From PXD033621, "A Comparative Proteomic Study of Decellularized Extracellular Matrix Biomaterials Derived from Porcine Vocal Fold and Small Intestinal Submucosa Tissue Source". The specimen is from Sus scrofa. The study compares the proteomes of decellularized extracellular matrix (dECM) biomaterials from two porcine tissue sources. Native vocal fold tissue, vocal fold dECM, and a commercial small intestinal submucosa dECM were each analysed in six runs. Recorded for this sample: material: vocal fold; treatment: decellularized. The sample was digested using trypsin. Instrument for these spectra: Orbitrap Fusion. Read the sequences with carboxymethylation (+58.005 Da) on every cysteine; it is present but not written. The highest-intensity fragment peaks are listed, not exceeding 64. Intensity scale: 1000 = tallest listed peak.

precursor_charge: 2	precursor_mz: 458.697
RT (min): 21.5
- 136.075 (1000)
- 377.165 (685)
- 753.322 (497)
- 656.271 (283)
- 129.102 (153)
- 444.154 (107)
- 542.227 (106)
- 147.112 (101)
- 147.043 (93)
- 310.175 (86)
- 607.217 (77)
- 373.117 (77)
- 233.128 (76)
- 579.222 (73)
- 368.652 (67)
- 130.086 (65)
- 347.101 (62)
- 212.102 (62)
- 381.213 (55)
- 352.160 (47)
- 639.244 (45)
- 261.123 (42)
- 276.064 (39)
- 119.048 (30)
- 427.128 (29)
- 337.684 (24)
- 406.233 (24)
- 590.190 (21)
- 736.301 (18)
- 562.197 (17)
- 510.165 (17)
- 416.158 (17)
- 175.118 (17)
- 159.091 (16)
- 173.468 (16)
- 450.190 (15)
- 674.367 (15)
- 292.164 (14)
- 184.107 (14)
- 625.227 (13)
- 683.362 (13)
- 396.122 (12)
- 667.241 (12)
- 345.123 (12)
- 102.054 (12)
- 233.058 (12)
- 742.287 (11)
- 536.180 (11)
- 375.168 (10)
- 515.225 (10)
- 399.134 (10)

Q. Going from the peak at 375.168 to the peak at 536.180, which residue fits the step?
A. Between the peaks lies a gap of 161.012, matching cysteine (C) with carboxymethylation, for which the residue mass is 161.015.

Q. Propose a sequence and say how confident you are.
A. YPNCAYK [99%]

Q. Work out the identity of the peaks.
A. imm(Y) (136.08); y6^2+ (377.17); y6 (753.32); y5 (656.27); y1-18 (129.10); PNCA internal (444.15); y4 (542.23); y1 (147.11); y2 (310.18); b5 (607.22); PNC internal (373.12); a2 (233.13); a5 (579.22); y6-17^2+ (368.65); y1-17 (130.09); NCA internal (347.10); PN internal (212.10); y3 (381.21); y5-17 (639.24); b2 (261.12); NC internal (276.06); b5-17 (590.19); y6-17 (736.30); NCAY internal (510.17); y2-18 (292.16); PN-28 internal (184.11); CAY internal (396.12); CA internal (233.06); b4 (536.18); b3 (375.17)

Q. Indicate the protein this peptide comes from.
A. Ribonuclease pancreatic (RNASE1, P00671), residues 92 to 98 (not unique: other genes encoding it, 3).

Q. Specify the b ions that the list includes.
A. b2, b3, b4 and b5.

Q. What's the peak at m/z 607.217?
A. The signal at m/z 607.217 corresponds to b5, namely the first 5 residues (YPNCA), charge 1+.